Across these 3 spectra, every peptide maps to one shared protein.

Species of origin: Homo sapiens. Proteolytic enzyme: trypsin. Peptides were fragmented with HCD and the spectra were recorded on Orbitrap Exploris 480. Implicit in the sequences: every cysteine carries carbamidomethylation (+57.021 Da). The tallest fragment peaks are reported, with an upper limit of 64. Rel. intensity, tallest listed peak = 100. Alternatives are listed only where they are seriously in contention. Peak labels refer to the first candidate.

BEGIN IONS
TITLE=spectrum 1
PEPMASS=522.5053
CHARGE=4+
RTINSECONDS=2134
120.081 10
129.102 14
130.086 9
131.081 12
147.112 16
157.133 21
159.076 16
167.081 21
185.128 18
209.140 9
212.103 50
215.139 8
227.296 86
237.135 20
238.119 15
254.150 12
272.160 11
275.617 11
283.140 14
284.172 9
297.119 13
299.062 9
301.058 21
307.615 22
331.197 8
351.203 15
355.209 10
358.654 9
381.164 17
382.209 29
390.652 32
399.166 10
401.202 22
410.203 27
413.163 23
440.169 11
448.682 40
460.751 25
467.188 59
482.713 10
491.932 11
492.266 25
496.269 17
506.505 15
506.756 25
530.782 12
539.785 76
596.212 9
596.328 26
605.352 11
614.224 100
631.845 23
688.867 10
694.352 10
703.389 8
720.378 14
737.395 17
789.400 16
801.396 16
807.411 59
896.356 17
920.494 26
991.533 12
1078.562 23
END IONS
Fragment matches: b5 = 614.22, y10++ = 539.79, b4 = 467.19, y7 = 807.41, PN internal = 212.10, b8++ = 448.68, y8 = 920.49, y11++ = 596.33, y4 = 492.27, parent-CH4SO++++ isotope = 506.76, y8++ = 460.75, y10 = 1078.56, y12++ = 631.85, b7++ = 413.16, b5++ = 307.62, AL-CO internal = 157.13, b2 = 237.14, AL internal = 185.13, b8 = 896.36, y9++ = 496.27, y14++ = 737.40, SA internal = 159.08, y1 = 147.11, y7-H2O = 789.40, parent-CH4SO++++ = 506.51, y6 = 720.38, y1-H2O = 129.10, PNA internal = 283.14, y10-H2O++ = 530.78, y9 = 991.53, SA-CO internal = 131.08, ALS-H2O internal = 254.15, y5 = 605.35, ALS internal = 272.16, y14+++ = 491.93, b8-NH3++ = 440.17, y3 = 355.21, y13++ = 688.87, y1-NH3 = 130.09, y2 = 284.17, a2 = 209.14, b5-H2O = 596.21
Suggested sequence: HVDDM(+15.99)PNALSALSDLHAHK (very high, 99%)

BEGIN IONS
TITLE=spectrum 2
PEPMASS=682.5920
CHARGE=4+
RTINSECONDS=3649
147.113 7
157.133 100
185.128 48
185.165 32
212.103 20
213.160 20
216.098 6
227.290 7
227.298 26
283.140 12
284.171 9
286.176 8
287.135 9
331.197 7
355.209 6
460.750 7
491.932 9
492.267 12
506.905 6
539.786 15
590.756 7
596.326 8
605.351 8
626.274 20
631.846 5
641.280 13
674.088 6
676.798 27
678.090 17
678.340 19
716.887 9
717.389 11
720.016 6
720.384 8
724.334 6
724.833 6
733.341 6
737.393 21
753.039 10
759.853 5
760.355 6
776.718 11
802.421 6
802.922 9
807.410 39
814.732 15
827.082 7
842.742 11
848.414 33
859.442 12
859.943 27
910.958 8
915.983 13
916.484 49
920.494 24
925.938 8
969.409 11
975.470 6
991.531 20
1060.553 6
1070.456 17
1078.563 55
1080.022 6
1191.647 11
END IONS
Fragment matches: a2 = 157.13, y10 = 1078.56, b2 = 185.13, y7 = 807.41, y24+++ = 848.41, y8 = 920.49, y14++ = 737.39, PN internal = 212.10, y9 = 991.53, parent-NH3++++ = 678.34, parent-H2O++++ = 678.09, y10++ = 539.79, y23+++ = 814.73, PNA internal = 283.14, y4 = 492.27, y11 = 1191.65, y22+++ = 776.72, y21+++ = 753.04, y14+++ = 491.93, TNA internal = 287.14, y2 = 284.17, y5 = 605.35, y17++ = 925.94, b3 = 286.18, y11++ = 596.33, y6 = 720.38, y1 = 147.11, y8++ = 460.75, TN internal = 216.10, y18++ = 975.47, y10-H2O = 1060.55, y20+++ = 720.02, y3 = 355.21, b15-H2O++ isotope = 760.36, b14-NH3++ = 724.83, b14-H2O++ = 724.33, b14++ = 733.34, y12++ = 631.85, b15-H2O++ = 759.85
Suggested sequence: ALTNAVAHVDDM(+15.99)PNALSALSDLHAHK (very high, 98%)

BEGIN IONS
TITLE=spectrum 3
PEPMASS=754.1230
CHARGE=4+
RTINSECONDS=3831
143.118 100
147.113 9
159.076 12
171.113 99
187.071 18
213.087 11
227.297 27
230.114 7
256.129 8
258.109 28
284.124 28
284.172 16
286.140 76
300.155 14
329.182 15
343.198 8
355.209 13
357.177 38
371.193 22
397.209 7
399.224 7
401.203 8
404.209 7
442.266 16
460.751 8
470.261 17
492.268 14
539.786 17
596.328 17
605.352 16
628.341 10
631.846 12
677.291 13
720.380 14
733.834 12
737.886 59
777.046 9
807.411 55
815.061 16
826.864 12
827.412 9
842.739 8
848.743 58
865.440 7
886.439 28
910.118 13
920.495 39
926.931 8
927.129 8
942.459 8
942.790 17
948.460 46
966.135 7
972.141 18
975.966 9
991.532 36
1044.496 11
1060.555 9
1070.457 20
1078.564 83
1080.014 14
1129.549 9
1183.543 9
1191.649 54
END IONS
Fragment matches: a2 = 143.12, b2 = 171.11, y10 = 1078.56, b3 = 286.14, y14++ = 737.89, y24+++ = 848.74, y7 = 807.41, y11 = 1191.65, y27+++ = 948.46, y8 = 920.50, b4 = 357.18, y9 = 991.53, y25+++ = 886.44, ADA internal = 258.11, PN(+0.98)A internal = 284.12, ADAL internal = 371.19, AD internal = 187.07, y28+++ = 972.14, y10++ = 539.79, y11++ = 596.33, b5 = 470.26, y5 = 605.35, a5 = 442.27, y23+++ = 815.06, y2 = 284.17, a4 = 329.18, y20++ = 1080.01, DAL internal = 300.16, y4 = 492.27, y6 = 720.38, y26+++ = 910.12, y3 = 355.21, SA internal = 159.08, y12++ = 631.85, PN(+0.98) internal = 213.09, y19++ = 1044.50, y1 = 147.11, y18++ = 975.97, y10-H2O = 1060.56, y22+++ = 777.05, y21++ = 1129.55, y8++ = 460.75, ALSA internal = 343.20, DALT internal = 401.20, y7++ = 404.21, PN(+0.98)AL internal = 397.21
Suggested sequence: VADALTNAVAHVDDM(+15.99)PN(+0.98)ALSALSDLHAHK (high, 95%)

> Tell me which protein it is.
Hemoglobin subunit alpha (HBA1, P69905).

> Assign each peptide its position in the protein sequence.
VADALTNAVAHVDDMPNALSALSDLHAHK (63-91), ALTNAVAHVDDMPNALSALSDLHAHK (66-91), HVDDMPNALSALSDLHAHK (73-91).

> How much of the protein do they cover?
Of 142 residues, they cover 29 (20%).